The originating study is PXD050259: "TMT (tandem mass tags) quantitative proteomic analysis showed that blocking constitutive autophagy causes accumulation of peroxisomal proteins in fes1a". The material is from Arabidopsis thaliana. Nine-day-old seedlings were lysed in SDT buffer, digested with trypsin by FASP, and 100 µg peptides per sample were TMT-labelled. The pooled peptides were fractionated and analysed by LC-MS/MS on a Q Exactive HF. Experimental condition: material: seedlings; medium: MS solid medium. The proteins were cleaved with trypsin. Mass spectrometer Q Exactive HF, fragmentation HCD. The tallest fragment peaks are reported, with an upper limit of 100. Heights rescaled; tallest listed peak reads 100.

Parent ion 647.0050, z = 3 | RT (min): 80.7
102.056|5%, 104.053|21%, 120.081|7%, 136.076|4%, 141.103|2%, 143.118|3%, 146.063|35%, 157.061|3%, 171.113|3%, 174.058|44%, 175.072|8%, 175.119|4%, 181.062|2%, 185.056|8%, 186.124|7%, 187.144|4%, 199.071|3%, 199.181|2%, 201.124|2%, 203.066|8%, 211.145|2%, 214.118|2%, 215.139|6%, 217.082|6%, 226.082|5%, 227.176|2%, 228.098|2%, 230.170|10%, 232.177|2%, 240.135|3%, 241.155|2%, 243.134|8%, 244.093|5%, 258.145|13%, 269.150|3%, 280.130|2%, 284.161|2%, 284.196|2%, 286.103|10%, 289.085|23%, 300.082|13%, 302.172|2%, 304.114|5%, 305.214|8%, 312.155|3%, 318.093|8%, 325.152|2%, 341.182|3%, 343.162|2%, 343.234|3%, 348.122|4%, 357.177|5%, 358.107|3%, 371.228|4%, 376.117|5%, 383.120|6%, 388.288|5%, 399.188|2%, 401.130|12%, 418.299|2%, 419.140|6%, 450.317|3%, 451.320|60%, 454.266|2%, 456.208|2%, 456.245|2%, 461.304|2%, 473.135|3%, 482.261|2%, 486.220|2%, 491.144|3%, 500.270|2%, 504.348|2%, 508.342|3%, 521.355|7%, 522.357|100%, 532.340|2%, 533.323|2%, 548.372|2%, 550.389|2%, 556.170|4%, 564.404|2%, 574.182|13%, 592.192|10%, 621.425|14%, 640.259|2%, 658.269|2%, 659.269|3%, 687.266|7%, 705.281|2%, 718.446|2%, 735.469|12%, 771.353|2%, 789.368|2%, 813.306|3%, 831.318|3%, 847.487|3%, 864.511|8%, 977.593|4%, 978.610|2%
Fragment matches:
* 102.06 = imm E
* 104.05 = imm M
* 143.12 = int(GL-CO)
* 146.06 = a1
* 171.11 = int(GL)
* 174.06 = b1
* 175.07 = int(DS-CO)
* 185.06 = int(DS-H2O)
* 186.12 = int(NV-CO)
* 187.14 = int(TL-CO)
* 199.07 = int(DT-H2O)
* 199.18 = int(LL-CO)
* 201.12 = int(LS)
* 203.07 = int(DS)
* 214.12 = int(NV)
* 215.14 = int(TL)
* 217.08 = int(DT)
* 226.08 = int(EN-H2O)
* 227.18 = int(LL)
* 240.14 = int(LSG-H2O)
* 243.13 = int(LE)
* 244.09 = int(EN)
* 258.15 = int(LSG)
* 284.16 = int(TLS-H2O)
* 284.20 = int(GLL)
* 286.10 = int(SDT-H2O)
* 289.09 = b2
* 300.08 = int(DSD-H2O)
* 302.17 = int(TLS)
* 304.11 = int(SDT)
* 305.21 = cleaved tag
* 318.09 = int(DSD)
* 325.15 = int(ENV-H2O)
* 343.16 = int(ENV)
* 348.12 = a3
* 357.18 = int(LEN)
* 358.11 = b3-H2O
* 371.23 = int(LSGL)
* 376.12 = b3
* 419.14 = int(DSDT)
* 451.32 = y1
* 456.25 = int(LENV)
* 473.14 = b4-H2O
* 491.14 = b4
* 504.35 = y2-H2O
* 522.36 = y2
* 574.18 = b5-H2O
* 592.19 = b5
* 621.43 = y3
* 687.27 = b6-H2O
* 705.28 = b6
* 718.45 = y4-NH3
* 735.47 = y4
* 831.32 = b8-H2O
* 847.49 = y5-NH3
* 864.51 = y5
* 977.59 = y6
Possible peptides:
  [+42.0106]-MDSDTLSGLLENVAK[+304.2071] (99%)
PTMs: acetylation on the N-terminus and a TMTpro tag on K15
Mass error: -0.5 ppm
Intensity explained: 81%
Bonds covered: 12 of 14
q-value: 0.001